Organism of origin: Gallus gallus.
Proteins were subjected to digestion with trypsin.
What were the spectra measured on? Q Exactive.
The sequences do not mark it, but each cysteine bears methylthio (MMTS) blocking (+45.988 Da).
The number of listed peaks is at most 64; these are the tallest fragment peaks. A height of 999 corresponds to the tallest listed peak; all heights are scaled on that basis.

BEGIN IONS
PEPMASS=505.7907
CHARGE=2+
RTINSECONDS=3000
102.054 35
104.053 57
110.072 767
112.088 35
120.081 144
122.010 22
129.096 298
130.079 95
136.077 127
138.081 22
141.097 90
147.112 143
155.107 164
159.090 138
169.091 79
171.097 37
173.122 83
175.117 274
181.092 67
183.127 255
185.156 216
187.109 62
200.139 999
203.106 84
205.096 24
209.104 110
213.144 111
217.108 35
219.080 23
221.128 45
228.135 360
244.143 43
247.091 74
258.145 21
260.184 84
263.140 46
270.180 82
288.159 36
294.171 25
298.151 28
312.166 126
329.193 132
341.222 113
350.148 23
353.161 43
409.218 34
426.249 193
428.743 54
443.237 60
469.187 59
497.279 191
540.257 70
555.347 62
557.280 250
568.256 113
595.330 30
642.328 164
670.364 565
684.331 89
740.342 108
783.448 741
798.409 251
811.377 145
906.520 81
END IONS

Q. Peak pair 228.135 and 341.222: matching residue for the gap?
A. gap=113.087; residue=leucine or isoleucine (L/I); residue mass=113.084

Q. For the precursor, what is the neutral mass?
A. 1009.567 Da, where the mass equals 2 times (m/z − 1.00728).

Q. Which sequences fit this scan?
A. NIILNNPGR
ID confidence: firm

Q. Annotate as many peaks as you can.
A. 112.088 imm(R-17) | 175.117 y(1) | 200.139 a(2) | 228.135 b(2) | 312.166 y(3)-17 | 329.193 y(3) | 341.222 b(3) | 443.237 y(4) | 497.279 precursor-17^2 | 540.257 y(5)-17 | 557.280 y(5) | 670.364 y(6) | 783.448 y(7)
Further peaks fit a co-eluting peptide: HAEMVHAGFMTER [z=3] - 209.104 b(2) | 469.187 b(4) | 568.256 b(5) | 740.342 y(6) | 811.377 y(7)